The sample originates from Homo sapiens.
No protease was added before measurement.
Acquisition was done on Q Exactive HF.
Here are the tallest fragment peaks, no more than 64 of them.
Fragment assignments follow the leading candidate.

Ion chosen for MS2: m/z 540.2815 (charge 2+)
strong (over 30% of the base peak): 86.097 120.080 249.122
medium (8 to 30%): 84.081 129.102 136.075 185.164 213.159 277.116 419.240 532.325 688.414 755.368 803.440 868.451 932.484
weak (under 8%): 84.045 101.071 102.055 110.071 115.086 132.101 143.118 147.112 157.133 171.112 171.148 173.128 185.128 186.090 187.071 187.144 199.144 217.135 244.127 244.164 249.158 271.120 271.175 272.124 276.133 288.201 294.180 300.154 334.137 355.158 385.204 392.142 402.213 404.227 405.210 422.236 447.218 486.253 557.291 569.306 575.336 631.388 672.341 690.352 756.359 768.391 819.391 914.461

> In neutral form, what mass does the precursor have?
1078.548 Da, which is the difference m/z − 1.00728 multiplied by 2.

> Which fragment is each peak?
132.101  y1 +L
288.201  y2 +R
419.240  y3 +M
532.325  y4 +L
631.388  y5 +V
688.414  y6 +G
803.440  y7 +D
932.484  y8 +E
277.116  b2 +FE
392.142  b3 +D
271.175  y2-NH3
402.213  y3-NH3
249.122  a2
185.164  VL-CO internal
213.159  VL internal
272.124  DGV internal
385.204  DGVL internal
84.045  immonium E-H2O
86.097  immonium L/I
102.055  immonium E
120.080  immonium F

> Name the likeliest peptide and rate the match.
1. FEDGVLMRL - 99%